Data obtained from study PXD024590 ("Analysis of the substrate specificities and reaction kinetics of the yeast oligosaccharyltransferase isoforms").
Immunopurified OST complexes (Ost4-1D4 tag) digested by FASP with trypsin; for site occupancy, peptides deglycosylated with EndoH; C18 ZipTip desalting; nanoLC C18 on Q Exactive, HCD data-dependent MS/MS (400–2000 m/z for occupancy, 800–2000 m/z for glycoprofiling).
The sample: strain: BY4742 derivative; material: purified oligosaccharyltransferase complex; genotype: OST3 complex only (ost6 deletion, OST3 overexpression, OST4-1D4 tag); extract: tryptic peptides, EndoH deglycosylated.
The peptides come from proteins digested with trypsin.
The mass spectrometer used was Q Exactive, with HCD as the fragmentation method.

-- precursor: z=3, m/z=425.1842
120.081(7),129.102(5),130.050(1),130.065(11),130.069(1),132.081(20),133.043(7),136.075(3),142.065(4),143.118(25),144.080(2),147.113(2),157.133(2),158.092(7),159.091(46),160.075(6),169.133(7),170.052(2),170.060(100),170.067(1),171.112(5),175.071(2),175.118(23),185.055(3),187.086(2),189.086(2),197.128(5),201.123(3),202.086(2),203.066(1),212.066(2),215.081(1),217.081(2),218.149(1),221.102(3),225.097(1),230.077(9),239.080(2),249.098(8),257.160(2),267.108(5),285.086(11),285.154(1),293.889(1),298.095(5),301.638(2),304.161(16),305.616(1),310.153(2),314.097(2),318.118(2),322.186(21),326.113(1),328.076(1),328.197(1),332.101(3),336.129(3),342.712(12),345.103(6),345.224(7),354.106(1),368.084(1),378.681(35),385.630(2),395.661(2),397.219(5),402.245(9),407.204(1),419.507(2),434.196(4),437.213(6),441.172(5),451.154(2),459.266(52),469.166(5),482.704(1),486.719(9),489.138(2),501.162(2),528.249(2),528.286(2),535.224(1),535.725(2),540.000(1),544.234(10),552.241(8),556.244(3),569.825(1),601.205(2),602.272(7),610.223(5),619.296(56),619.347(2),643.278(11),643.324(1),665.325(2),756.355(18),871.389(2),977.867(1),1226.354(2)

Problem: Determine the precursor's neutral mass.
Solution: Using (m/z − 1.00728) × 3, the mass is 1272.531 Da.

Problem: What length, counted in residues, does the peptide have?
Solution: Its length is 11 residues.

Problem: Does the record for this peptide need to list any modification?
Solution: Yes, it bears carbamidomethylation on C6.

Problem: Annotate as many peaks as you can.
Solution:
* 175.12 = y(1)
* 345.22 = y(3)
* 402.25 = y(4)
* 459.27 = y(5)
* 619.30 = y(6)
* 310.15 = y(6)^2
* 756.36 = y(7)
* 378.68 = y(7)^2
* 486.72 = y(9)^2
* 544.23 = y(10)^2
* 158.09 = y(1)-NH3
* 328.20 = y(3)-NH3
* 602.27 = y(6)-NH3
* 301.64 = y(6)-NH3^2
* 434.20 = y(8)-H2O^2
* 535.22 = y(10)-H2O^2
* 419.51 = precursor-NH3^3
* 143.12 = internal-GL-CO
* 171.11 = internal-GL
* 175.07 = internal-DS-CO
* 185.06 = internal-DS-H2O
* 189.09 = internal-SE-CO
* 203.07 = internal-DS
* 217.08 = internal-SE
* 249.10 = internal-EH-H2O
* 267.11 = internal-EH
* 285.15 = internal-GGGL
* 298.10 = internal-HC(cam)
* 332.10 = internal-C(cam)GGG
* 469.17 = internal-DSEH
* 133.04 = C(cam) immonium
* 159.09 = W immonium
* 535.73 = y(10)-H2O^2 isotope

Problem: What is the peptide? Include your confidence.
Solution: WDSEHC(cam)GGGLR (confidence 0.99)

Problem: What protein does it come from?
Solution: Mannan endo-1,6-alpha-mannosidase DFG5 (DFG5, Q05031), residues 164 to 174.

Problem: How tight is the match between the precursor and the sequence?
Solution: Against the calculated m/z of 425.1841, the error is +0.2 ppm.

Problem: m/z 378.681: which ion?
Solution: Peak at m/z 378.681, assigned y(7)^2: the last 7 residues (HCGGGLR), charge 2+.